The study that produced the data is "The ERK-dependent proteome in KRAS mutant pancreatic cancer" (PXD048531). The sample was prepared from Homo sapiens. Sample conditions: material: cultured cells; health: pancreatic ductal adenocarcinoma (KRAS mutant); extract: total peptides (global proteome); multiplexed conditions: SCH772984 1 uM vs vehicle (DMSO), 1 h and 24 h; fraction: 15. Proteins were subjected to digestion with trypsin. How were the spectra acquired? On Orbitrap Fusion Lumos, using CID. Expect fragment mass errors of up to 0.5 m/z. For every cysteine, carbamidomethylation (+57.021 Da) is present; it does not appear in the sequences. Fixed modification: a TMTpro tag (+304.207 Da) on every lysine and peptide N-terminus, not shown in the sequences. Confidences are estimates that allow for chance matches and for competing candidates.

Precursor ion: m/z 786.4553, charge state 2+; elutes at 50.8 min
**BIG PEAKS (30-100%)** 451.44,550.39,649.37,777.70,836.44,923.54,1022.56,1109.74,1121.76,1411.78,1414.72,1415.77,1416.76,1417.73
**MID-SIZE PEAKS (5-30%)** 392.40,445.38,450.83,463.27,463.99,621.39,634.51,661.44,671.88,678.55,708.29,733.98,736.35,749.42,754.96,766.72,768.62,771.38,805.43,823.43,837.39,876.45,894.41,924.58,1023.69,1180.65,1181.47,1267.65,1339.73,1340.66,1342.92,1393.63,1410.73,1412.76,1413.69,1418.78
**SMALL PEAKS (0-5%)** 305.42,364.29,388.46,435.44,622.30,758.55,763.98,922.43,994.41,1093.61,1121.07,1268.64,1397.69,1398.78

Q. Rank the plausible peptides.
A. SAWSSAQVK (99%)

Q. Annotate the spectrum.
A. 451.44 = y_1 +K; 550.39 = y_2 +V; 678.55 = y_3 +Q; 749.42 = y_4 +A; 836.44 = y_5 +S; 923.54 = y_6 +S; 1109.74 = y_7 +W; 1180.65 = y_8 +A; 392.40 = b_1 +S; 463.27 = b_2 +A; 649.37 = b_3 +W; 736.35 = b_4 +S; 823.43 = b_5 +S; 894.41 = b_6 +A; 1022.56 = b_7 +Q; 1121.76 = b_8 +V; 661.44 = y_3-NH3; 445.38 = b_2-H2O; 805.43 = b_5-H2O; 876.45 = b_6-H2O; 364.29 = a_1; 435.44 = a_2; 621.39 = a_3; 1093.61 = a_8; 777.70 = p-H2O²⁺; 837.39 = y_5 13C; 924.58 = y_6 13C; 1023.69 = b_7 13C; 1181.47 = y_8 13C

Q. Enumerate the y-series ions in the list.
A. y1, y2, y3, y4, y5, y6, y7 and y8.

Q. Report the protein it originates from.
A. Neutral cholesterol ester hydrolase 1 (NCEH1, Q6PIU2), residues 73 to 81.

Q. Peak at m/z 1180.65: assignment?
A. m/z 1180.65 is identified as y_8, representing the last 8 residues (AWSSAQVK), charge 1+.

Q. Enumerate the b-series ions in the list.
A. b1, b2, b3, b4, b5, b6, b7 and b8.